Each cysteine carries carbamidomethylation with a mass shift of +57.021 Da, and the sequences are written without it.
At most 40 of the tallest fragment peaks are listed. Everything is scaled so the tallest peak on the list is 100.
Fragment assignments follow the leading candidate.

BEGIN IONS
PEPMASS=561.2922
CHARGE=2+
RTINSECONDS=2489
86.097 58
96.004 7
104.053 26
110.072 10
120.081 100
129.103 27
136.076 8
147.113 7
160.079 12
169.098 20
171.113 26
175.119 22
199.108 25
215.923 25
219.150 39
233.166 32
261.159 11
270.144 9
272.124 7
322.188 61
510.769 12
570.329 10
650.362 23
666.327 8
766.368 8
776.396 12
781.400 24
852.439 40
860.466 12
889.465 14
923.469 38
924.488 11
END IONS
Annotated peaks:
y1: 175.12
y5: 650.36
y6: 781.40
y7: 852.44
y8: 923.47
y9++: 510.77
b2: 199.11
b3: 270.14
a2: 171.11
int. PA: 169.10
int. FL-CO: 233.17
int. FL: 261.16
imm(L/I): 86.10
imm(M): 104.05
imm(F): 120.08
Ranked matches:
* TPAAMNTFLR 99%
Modifications: none
Chemical formula: C49H80N14O14S
Theoretical neutral mass: 1120.5699 Da
Error: -0.1 ppm
Bond coverage: 6 of 9
Precursor neutral mass: 1120.570 Da
Order taken from the database: N6-L9

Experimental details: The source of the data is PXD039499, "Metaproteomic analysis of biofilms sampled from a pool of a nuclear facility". Conditions of this sample: organism: biofilm bacterial community (Sphingomonas, Caulobacter, Acidovorax); material: biofilm scraped from pool wall; setting: storage pool for radioactive materials in a nuclear facility. The digesting enzyme was trypsin. The mass spectrometer was Q Exactive HF.